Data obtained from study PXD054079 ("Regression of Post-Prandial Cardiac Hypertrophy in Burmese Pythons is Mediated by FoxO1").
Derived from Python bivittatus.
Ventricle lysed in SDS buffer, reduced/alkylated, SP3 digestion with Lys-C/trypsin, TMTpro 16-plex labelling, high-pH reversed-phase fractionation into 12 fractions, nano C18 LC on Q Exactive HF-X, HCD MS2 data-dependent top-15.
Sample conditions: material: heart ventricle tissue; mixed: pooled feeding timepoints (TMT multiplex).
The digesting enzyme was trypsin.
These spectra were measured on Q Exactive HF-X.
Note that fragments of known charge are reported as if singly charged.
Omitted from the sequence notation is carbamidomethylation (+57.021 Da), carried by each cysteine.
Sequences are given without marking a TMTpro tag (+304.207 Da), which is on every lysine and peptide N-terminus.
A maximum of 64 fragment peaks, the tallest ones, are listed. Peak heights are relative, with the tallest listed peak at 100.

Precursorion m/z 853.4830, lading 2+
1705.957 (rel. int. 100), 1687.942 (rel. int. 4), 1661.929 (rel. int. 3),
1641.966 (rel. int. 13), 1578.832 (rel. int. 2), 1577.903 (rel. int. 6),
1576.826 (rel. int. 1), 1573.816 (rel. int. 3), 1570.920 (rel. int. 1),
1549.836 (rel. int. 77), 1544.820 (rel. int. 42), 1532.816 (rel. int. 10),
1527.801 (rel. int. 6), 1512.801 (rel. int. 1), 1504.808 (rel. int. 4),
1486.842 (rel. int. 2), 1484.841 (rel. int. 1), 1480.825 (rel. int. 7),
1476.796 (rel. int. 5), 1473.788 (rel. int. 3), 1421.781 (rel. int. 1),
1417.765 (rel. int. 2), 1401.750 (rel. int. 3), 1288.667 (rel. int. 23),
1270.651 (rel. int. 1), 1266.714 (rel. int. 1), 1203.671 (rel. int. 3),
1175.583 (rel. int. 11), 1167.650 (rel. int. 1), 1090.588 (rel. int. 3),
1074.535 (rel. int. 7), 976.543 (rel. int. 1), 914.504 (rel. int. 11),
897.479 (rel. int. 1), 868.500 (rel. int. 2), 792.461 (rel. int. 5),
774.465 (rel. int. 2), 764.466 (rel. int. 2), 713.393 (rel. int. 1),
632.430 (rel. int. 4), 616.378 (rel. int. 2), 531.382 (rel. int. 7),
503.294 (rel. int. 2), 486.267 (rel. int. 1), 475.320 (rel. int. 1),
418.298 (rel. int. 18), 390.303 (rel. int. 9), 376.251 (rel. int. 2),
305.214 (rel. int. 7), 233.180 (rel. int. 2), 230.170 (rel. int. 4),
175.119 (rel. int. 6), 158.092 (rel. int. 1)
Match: AVALDLAAM[Oxidation]NIQR [65%]
Neutral mass: 1704.951 Da
Labelled peaks:
ion	m/z
y1-NH3	158.092
y1	175.119
cleaved tag	305.214
b1	376.251
b2	475.320
b5	774.465
y8-CH4SO	868.500
y11-CH4SO	1167.650
y12-CH4SO	1266.714
precursor	1705.957